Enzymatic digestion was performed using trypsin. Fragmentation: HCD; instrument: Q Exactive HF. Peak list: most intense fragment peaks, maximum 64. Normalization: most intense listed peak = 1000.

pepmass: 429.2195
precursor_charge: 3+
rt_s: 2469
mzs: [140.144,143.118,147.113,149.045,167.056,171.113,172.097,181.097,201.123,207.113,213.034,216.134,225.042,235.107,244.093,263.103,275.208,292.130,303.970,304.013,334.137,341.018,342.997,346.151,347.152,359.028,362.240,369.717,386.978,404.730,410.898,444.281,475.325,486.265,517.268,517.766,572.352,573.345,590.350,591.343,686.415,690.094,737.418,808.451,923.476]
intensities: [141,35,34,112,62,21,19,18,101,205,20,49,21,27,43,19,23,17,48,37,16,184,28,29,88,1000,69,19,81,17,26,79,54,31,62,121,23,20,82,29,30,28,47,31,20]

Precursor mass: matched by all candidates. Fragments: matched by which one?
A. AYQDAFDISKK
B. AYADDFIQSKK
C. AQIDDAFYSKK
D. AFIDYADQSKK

The answer is A.

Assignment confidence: very strong, 99%
Ions assigned:
147.113  y1+
275.208  y2+
362.240  y3+
475.325  y4+
590.350  y5+
737.418  y6+
808.451  y7+
404.730  y7++
923.476  y8+
235.107  b2+
517.268  y9-H2O++
517.766  y9-NH3++
207.113  a2+
334.137  int(DAF)